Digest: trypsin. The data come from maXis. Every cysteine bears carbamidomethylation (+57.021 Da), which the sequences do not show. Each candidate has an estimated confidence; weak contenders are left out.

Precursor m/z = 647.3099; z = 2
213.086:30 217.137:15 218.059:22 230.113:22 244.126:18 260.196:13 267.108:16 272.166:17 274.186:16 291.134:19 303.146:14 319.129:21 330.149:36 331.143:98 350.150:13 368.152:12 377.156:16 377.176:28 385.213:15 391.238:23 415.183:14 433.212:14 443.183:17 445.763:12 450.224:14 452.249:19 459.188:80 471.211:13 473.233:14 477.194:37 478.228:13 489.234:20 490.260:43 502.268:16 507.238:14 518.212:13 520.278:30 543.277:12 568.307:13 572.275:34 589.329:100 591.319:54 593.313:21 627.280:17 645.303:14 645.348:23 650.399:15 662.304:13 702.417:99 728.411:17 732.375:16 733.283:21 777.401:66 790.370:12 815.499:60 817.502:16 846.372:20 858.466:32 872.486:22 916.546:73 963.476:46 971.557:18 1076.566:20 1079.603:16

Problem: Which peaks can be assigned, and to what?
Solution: 218.059: b2 | 260.196: y2 | 303.146: a3 | 331.143: b3 | 391.238: y3 | 473.233: y7-H2O^2+ | 502.268: y4-H2O | 520.278: y4 | 591.319: y5 | 777.401: y6 | 963.476: y7 | 1076.566: y8

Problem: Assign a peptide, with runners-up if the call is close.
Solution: CGLWWAEMLK (prob. 0.99)

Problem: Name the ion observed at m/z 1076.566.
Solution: Assignment for m/z 1076.566: y8, i.e. the last 8 residues (LWWAEMLK), charge 1+.